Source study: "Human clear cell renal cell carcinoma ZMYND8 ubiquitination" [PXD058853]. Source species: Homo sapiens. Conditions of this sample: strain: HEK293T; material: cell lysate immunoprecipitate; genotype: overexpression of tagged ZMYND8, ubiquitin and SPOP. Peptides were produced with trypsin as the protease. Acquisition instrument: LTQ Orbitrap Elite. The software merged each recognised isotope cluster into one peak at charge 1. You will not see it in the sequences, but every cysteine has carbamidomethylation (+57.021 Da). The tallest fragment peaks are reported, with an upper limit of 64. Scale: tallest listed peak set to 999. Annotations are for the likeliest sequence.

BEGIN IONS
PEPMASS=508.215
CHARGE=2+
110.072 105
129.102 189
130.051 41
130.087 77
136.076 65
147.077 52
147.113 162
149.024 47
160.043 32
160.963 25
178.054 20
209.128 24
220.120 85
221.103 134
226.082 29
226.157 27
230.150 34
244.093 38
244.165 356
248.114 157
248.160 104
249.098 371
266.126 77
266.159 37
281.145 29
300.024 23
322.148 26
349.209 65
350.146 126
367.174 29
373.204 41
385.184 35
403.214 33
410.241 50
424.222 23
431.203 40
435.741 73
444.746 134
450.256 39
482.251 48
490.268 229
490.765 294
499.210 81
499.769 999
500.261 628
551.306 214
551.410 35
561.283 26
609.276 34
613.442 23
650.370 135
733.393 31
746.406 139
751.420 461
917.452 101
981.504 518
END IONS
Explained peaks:
147.077 → y1 +Q
385.184 → y3 +HT
609.276 → y5 +SH
244.093 → b2 +EN
130.051 → y1-NH3
367.174 → y3-H2O
226.082 → b2-H2O
499.210 → prec-H2O++
110.072 → imm(H)
136.076 → imm(Y)
Suggested sequence: ENYSHHTQ [very low]
Observed mass: 1014.415 Da